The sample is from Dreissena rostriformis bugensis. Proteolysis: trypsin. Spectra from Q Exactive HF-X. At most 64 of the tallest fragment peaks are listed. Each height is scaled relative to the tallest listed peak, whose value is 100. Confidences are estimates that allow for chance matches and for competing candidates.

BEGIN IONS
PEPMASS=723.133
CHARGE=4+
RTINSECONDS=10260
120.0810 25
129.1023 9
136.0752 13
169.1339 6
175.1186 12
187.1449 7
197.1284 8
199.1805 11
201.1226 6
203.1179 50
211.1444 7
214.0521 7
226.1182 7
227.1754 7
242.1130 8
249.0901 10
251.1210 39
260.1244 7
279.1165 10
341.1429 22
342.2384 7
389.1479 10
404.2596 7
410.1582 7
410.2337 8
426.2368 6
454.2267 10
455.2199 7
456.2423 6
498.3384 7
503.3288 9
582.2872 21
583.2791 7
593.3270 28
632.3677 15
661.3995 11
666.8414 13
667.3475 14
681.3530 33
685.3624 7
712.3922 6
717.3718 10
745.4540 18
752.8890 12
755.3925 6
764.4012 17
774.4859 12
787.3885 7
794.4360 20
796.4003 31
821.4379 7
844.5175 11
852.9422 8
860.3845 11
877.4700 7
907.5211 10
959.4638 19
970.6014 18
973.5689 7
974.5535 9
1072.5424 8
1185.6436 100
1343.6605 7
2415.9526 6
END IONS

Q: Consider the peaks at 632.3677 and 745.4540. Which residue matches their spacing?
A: Observed difference: 113.0863. Matching residue: leucine or isoleucine (L/I). Residue mass: 113.0841.

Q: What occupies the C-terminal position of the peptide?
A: Arginine (R)

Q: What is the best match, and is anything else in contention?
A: FMPQDIQVILLSATM[+15.9949]PDEVLEVTKR, very high

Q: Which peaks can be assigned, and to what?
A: 175.1186 = y1, 404.2596 = y3, 503.3288 = y4, 632.3677 = y5, 745.4540 = y6, 844.5175 = y7, 973.5689 = y8, 593.3270 = y10++, 666.8414 = y11++, 717.3718 = y12++, 752.8890 = y13++, 796.4003 = y14++, 852.9422 = y15++, 279.1165 = b2, 860.3845 = b7, 959.4638 = b8, 1072.5424 = b9, 1185.6436 = b10, 764.4012 = y14-CH4SO++, 787.3885 = y14-H2O++, 251.1210 = a2, 199.1805 = int IL-CO, 201.1226 = int LS, 226.1182 = int PQ, 227.1754 = int IL, 242.1130 = int SAT-H2O, 249.0901 = int TM[+15.9949], 260.1244 = int SAT, 341.1429 = int PQD, 454.2267 = int PQDI, 456.2423 = int DIQV, 582.2872 = int PQDIQ, 681.3530 = int PQDIQV, 120.0810 = immonium F, 667.3475 = y11++ 13C

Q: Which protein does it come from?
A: RNA helicase (DPMN_140832, A0A9D4G8B3, Dreissena polymorpha), residues 205 to 229.

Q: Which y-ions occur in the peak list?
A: y1, y3, y4, y5, y6, y7, y8, y10, y11, y12, y13, y14 and y15.